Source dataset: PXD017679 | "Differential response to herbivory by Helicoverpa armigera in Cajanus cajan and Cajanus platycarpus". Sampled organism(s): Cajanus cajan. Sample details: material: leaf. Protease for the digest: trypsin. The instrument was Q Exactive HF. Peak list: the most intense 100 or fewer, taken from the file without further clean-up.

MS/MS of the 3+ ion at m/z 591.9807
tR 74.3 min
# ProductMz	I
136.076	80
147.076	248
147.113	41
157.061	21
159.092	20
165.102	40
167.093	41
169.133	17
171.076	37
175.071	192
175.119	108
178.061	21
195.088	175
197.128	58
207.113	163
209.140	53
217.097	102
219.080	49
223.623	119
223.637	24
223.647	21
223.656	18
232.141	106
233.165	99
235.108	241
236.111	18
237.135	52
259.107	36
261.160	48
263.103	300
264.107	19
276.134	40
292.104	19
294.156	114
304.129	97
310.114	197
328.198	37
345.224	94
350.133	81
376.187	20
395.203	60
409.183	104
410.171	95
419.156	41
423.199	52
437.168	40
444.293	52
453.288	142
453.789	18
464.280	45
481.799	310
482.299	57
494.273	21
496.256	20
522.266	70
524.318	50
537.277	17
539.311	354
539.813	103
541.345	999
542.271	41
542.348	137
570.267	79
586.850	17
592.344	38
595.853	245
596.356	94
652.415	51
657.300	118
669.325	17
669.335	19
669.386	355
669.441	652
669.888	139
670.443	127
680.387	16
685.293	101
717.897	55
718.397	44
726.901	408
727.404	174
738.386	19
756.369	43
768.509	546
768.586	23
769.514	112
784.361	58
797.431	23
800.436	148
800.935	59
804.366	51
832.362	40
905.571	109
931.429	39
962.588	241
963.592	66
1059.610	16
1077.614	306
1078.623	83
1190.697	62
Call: SSFDFIDGHVKPVIGR
Probability: 99%
Cleavages seen: 14 of 15; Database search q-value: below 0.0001; Organism: Cajanus cajan; Observed mass: 1772.920 Da; Residues whose order the peaks leave open: none
Fragment ions: 147.08 a2, 157.06 b2-H2O, 167.09 int GH-CO, 169.13 int PV-CO, 175.07 b2, 175.12 y1, 195.09 int GH, 197.13 int PV, 207.11 int SF-CO, 209.14 int HV-CO, 217.10 int SF-H2O, 232.14 y2, 233.17 int FI-CO, 235.11 int SF, 236.11 int SF iso1, 237.14 int HV, 261.16 int FI, 263.10 int FD, 264.11 int FD iso1, 294.16 int GHV, 304.13 b3-H2O, 310.11 int DGH, 328.20 y3-NH3, 345.22 y3, 350.13 int SFD, 376.19 int DFI, 409.18 int DGHV, 410.17 int FDF, 419.16 b4-H2O, 423.20 int IDGH, 437.17 b4, 444.29 y4, 453.29 y8++, 453.79 y8++ iso1, 481.80 y9++, 482.30 y9++ iso1, 524.32 y5-NH3, 539.31 y10++, 539.81 y10++ iso1, 541.35 y5, 542.35 y5 iso1, 586.85 y11-H2O++, 595.85 y11++, 596.36 y11++ iso1, 652.42 y6-NH3, 669.39 y12++, 669.44 y6, 669.89 y12++ iso1, 670.44 y6 iso1, 717.90 y13-H2O++, 718.40 y13-H2O++ iso1, 726.90 y13++, 727.40 y13++ iso1, 768.51 y7, 769.51 y7 iso1, 800.44 y14++, 800.94 y14++ iso1, 905.57 y8, 962.59 y9, 963.59 y9 iso1, 1059.61 y10-H2O, 1077.61 y10, 1078.62 y10 iso1, 1190.70 y11